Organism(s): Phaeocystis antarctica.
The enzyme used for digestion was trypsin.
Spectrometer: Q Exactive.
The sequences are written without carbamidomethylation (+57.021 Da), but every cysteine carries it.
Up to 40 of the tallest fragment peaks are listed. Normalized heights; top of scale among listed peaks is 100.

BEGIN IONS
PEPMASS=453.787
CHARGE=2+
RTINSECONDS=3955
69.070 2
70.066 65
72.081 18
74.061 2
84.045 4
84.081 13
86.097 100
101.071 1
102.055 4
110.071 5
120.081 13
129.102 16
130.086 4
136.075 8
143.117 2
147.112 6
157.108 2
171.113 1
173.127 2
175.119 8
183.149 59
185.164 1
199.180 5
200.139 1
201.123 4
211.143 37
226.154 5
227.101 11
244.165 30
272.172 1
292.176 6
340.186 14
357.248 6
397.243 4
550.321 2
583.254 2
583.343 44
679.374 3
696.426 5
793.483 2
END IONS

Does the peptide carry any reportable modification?
No, none.

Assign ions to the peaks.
[(70.07, "imm(P)"), (84.05, "imm(E-H2O)"), (84.08, "imm(K-NH3)"), (86.10, "imm(L/I)"), (102.06, "imm(E)"), (129.10, "y1-H2O"), (130.09, "y1-NH3"), (147.11, "y1"), (183.15, "a2"), (211.14, "b2"), (226.15, "y2-H2O"), (227.10, "int PE"), (244.17, "y2"), (292.18, "y5^2"), (340.19, "int IPE"), (357.25, "y3"), (397.24, "y7^2"), (550.32, "b5"), (583.34, "y5"), (696.43, "y6"), (793.48, "y7")]

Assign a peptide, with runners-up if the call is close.
LPIPELPK
Posterior probability: 99%

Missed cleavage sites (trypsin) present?
No site was missed.

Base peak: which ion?
The peak at m/z 86.097 comes from imm(L/I), that is, the immonium ion of leucine or isoleucine.

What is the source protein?
ACT domain-containing protein (PANT1444_LOCUS19853, A0A7S0I2V6), residues 9 to 16; the same sequence is also encoded elsewhere (other genes: 1).